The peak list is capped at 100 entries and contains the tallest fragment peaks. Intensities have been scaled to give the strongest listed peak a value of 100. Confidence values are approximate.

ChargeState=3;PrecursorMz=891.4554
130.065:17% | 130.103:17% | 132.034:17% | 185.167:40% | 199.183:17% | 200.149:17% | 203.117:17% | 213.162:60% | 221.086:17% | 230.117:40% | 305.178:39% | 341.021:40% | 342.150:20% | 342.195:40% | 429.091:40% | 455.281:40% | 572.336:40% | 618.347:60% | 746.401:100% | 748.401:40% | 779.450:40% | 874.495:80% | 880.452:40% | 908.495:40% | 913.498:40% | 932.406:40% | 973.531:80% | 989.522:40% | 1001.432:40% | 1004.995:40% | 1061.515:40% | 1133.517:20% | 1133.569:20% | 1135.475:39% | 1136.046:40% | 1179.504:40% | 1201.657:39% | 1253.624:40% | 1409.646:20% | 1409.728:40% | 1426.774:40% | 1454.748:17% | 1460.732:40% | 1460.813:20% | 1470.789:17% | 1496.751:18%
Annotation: 185.167 (a2); 213.162 (b2); 305.178 (y3); 455.281 (b4); 618.347 (y6); 746.401 (y7); 748.401 (y14-H2O++); 913.498 (b8); 973.531 (y9); 1409.728 (y13-NH3); 1426.774 (y13); 1496.751 (y14-NH3)
Proposed peptide: VIELMLDVMDSPENLVQQAELSAK
Posterior probability: 0.90
Lower-ranked matches: nothing close
Formula: C115H194N28O40S2 | Monoisotopic mass: 2671.3449 Da | Mass error: -0.2 ppm | Share of listed intensity explained: 35% | Observed mass: 2671.344 Da | Order not shown by the fragments: V1-I2, E3-L4, M5-V8, M9-S11, P12-L15, V16-Q17, A19-L21, S22-K24

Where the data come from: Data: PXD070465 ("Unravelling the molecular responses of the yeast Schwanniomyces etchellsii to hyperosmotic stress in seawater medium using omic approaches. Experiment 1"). Digestion protease: trypsin. These spectra were measured on TripleTOF 6600+.